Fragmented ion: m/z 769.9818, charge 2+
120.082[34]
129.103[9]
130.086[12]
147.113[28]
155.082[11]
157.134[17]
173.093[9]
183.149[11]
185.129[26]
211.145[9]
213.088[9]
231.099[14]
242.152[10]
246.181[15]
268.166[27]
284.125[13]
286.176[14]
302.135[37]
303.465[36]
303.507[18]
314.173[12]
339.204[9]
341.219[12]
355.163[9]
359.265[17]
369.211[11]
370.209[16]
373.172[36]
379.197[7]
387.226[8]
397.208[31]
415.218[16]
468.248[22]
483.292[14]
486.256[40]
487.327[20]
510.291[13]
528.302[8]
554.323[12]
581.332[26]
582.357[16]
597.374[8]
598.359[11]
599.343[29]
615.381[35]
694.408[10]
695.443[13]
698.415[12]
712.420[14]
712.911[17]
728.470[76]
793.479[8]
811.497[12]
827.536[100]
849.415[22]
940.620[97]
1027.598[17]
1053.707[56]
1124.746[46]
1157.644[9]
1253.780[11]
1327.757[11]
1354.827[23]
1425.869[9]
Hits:
1) IATEALLVLQQLVK - confident, 99%
Precursor mass error: +3.1 ppm | Share of listed intensity explained: 78% | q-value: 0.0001 | Protein match: Cullin-associated NEDD8-dissociated protein 1 (Cand1, Q9VKY2) | Location: 531-544 | Protein's organism: Drosophila melanogaster | Neutral mass: 1537.949 Da | Order not shown by the fragments: none
Explained peaks:
* 129.10 = y_1-H2O
* 130.09 = y_1-NH3
* 147.11 = y_1
* 155.08 = int(AT-H2O)
* 157.13 = a_2
* 173.09 = int(AT)
* 185.13 = b_2
* 213.09 = int(TE-H2O)
* 231.10 = int(TE)
* 242.15 = int(LQ)
* 246.18 = y_2
* 268.17 = b_3-H2O
* 284.13 = int(ATE-H2O)
* 286.18 = b_3
* 302.14 = int(ATE)
* 314.17 = int(EAL)
* 341.22 = int(VLQ)
* 359.27 = y_3
* 370.21 = int(LQQ)
* 373.17 = int(ATEA)
* 387.23 = a_4
* 397.21 = b_4-H2O
* 415.22 = b_4
* 468.25 = b_5-H2O
* 483.29 = int(LQQL)
* 486.26 = b_5
* 487.33 = y_4
* 581.33 = b_6-H2O
* 598.36 = y_5-NH3
* 599.34 = b_6
* 615.38 = y_5
* 694.41 = b_7-H2O
* 712.42 = b_7
* 728.47 = y_6
* 793.48 = b_8-H2O
* 811.50 = b_8
* 827.54 = y_7
* 940.62 = y_8
* 1053.71 = y_9
* 1124.75 = y_10
* 1253.78 = y_11
* 1354.83 = y_12
* 1425.87 = y_13

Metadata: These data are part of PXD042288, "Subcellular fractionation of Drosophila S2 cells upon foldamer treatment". The sample was sourced from Drosophila melanogaster. Sample details: material: cultured cells; medium: Schneider's Drosophila medium; time: 48 h. The enzyme used for digestion was trypsin. Peptides were fragmented with HCD and the spectra were recorded on Q Exactive HF.